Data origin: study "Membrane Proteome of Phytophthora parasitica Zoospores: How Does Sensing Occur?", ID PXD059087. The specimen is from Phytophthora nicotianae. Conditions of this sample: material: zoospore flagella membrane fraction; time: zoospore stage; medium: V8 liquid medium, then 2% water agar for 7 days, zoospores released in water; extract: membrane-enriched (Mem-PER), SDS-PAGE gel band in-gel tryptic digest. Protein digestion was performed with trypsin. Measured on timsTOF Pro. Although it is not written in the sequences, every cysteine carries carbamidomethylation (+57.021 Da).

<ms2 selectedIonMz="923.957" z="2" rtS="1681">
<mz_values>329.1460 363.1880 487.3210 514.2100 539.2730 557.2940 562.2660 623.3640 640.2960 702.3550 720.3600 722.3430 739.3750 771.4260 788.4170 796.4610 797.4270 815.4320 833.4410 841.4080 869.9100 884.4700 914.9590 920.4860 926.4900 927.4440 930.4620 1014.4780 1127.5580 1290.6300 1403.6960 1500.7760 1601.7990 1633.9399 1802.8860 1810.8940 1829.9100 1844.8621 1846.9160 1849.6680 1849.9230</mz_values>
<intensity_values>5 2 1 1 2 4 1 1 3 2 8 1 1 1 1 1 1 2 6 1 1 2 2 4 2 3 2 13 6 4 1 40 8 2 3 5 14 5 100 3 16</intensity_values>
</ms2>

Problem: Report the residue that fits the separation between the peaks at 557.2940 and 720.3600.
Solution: Difference 163.0660, in line with tyrosine (Y) (residue mass 163.0633).

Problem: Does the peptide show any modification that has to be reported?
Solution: Modifications to report: none.

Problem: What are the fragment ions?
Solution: [(363.1880, "y3"), (640.2960, "y5"), (739.3750, "y6"), (927.4440, "y8"), (1014.4780, "y9"), (1127.5580, "y10"), (1290.6300, "y11"), (1403.6960, "y12"), (702.3550, "y12 2+"), (1500.7760, "y13"), (1601.7990, "y14"), (557.2940, "b6"), (720.3600, "b7"), (833.4410, "b8"), (920.4860, "b9"), (722.3430, "y6-NH3"), (329.1460, "b4-H2O"), (815.4320, "b8-H2O"), (914.9590, "prec-H2O 2+"), (1846.9160, "prec")]

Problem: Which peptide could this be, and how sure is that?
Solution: SGTTPLYLSSTVNYDTK, probability 99%

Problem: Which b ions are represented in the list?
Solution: b6, b7, b8 and b9.